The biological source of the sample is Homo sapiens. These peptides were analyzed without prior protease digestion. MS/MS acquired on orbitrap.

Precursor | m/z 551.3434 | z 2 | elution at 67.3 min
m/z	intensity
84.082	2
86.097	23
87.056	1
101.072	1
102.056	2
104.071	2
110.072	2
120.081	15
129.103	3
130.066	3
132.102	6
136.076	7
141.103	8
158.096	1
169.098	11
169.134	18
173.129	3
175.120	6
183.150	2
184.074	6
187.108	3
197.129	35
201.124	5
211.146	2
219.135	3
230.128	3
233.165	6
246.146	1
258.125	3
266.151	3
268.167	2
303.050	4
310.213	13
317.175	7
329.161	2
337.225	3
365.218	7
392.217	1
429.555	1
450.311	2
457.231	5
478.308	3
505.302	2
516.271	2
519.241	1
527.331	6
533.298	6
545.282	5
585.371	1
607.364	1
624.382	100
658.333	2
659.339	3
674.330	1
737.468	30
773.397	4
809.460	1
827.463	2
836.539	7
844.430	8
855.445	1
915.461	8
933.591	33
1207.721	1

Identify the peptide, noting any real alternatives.
1) PAPVLPPAALR	0.99

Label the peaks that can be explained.
175.120 -> y1 | 527.331 -> y5 | 624.382 -> y6 | 737.468 -> y7 | 836.539 -> y8 | 933.591 -> y9 | 169.098 -> b2 | 266.151 -> b3 | 365.218 -> b4 | 478.308 -> b5 | 158.096 -> y1-NH3 | 607.364 -> y6-NH3 | 141.103 -> a2 | 337.225 -> a4 | 450.311 -> a5 | 169.134 -> PV-CO internal | 183.150 -> LP-CO internal | 197.129 -> PV internal | 211.146 -> LP internal | 268.167 -> APV internal | 310.213 -> PVL internal | 86.097 -> imm(L/I)

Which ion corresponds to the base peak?
It is y6 at m/z 624.382: the last 6 residues (PPAALR), charge 1+.

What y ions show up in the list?
y1, y5, y6, y7, y8 and y9.

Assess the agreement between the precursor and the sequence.
The error is +1.5 ppm relative to the theoretical m/z of 551.3426.

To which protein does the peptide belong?
KH domain-containing RNA-binding protein QKI (QKI, Q96PU8), residues 232 to 242.